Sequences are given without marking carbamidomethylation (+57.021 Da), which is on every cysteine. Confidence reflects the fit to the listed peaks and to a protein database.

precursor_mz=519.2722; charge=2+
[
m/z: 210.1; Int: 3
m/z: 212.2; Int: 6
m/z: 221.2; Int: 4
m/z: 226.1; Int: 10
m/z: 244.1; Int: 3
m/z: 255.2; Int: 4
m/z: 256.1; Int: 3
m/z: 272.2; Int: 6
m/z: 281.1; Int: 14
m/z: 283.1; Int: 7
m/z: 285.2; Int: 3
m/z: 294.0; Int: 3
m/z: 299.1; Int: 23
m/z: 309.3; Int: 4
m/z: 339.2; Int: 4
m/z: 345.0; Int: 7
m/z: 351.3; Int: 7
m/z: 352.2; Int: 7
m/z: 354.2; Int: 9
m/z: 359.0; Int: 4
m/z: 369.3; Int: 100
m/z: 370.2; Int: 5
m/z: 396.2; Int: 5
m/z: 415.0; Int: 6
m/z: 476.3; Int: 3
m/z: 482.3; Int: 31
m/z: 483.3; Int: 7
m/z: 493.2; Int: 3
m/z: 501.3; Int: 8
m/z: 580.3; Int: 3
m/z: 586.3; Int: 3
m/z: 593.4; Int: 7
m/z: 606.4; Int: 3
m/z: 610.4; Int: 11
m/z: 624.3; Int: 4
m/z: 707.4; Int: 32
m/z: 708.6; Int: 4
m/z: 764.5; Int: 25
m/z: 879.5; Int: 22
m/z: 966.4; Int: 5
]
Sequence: ASDGPQLPPR, secure
Mass error: -0.3 ppm | Explained intensity: 66% | Bond coverage: 8 of 9 | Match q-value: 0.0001 | Source protein: Helicase ARIP4 (RAD54L2, Q9Y4B4) | Position in protein: 167-176 | Organism: Homo sapiens
Peak assignments:
272.2,y2+
369.3,y3+
482.3,y4+
610.4,y5+
707.4,y6+
354.2,y6++
764.5,y7+
879.5,y8+
966.4,y9+
255.2,y2-NH3+
351.3,y3-H2O+
593.4,y5-NH3+
370.2,y3+ isotope
483.3,y4+ isotope
708.6,y6+ isotope

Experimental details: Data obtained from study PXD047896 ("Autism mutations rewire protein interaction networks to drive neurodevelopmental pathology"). The material is from Homo sapiens. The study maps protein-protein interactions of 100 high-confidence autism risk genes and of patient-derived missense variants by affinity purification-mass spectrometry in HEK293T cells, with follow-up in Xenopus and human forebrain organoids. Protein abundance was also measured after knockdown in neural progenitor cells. Recorded for this sample: method: Orbitrap Fusion Lumos, label-free. Proteolytic enzyme: trypsin. Fragment ions were generated by HCD. MS2 resolution: low (0.5 m/z tolerance).